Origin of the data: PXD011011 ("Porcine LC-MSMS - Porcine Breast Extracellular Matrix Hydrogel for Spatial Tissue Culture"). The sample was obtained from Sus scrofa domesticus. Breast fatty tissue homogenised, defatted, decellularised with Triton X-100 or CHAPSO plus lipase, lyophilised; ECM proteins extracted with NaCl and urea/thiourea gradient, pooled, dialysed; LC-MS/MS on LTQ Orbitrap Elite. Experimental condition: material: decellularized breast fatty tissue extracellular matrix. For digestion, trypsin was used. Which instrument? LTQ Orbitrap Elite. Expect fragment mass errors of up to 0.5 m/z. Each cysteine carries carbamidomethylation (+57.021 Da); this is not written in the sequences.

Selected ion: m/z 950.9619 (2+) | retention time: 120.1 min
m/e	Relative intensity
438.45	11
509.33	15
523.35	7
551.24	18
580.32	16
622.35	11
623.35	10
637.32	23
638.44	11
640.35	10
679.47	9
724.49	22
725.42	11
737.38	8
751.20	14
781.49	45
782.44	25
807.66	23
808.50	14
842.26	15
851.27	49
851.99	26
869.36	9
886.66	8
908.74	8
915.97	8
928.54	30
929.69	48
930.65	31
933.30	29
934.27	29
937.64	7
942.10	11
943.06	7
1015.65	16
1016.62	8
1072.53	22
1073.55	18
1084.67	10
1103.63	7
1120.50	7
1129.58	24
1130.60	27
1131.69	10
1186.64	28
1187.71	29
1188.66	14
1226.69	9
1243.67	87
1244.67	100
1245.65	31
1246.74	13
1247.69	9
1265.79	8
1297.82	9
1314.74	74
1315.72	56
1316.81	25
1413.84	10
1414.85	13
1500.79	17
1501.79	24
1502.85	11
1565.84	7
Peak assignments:
y5	523.35
y6 +G	580.32
y7 +G	637.32
y8 +S	724.49
y9 +G	781.49
y10 +F	928.54
y11 +S	1015.65
y12 +G	1072.53
y13 +G	1129.58
y14 +G	1186.64
y15 +G	1243.67
y15^2	622.35
y16 +A	1314.74
y17 +V	1413.84
y18 +S	1500.79
y18^2	751.20
y19^2 +I	807.66
y20^2 +S	851.27
b11	886.66
b13 +SF	1120.50
b13-17	1103.63
b19-17	1565.84
parent-18^2	942.10
y7 iso1	638.44
y8 iso1	725.42
y9 iso1	782.44
y11 iso1	1016.62
y12 iso1	1073.55
y16 iso1	1315.72
Top hit: SISISVAGGGGSFGSGGGFGSR - 99%
Modified residues: none; Monoisotopic mass: 1899.9075 Da; Precursor mass error: +0.9 ppm; Matched intensity: 51%; Protein: Keratin 2 (KRT2, A0A8D1AGQ1); Neutral mass: 1899.909 Da; Order not shown by the fragments: S1-I2, G18-R22